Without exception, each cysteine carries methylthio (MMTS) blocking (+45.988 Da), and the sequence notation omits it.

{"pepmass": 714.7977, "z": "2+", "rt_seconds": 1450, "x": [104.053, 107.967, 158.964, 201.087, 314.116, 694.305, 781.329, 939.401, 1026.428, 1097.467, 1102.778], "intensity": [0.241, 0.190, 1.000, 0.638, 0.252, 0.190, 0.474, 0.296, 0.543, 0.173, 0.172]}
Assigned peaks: b2 201.087, y12 1026.428, y9 781.329, y11 939.401, b3-H2O 314.116, imm(M) 104.053, y8 694.305, y13 1097.467
Call: EAMASSASSSGGSN[+0.9840]GK - likely

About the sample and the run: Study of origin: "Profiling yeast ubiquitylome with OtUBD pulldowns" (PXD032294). This sample is of Saccharomyces cerevisiae origin. Proteins were cut into peptides with trypsin. Tandem mass spectra were obtained on Q Exactive.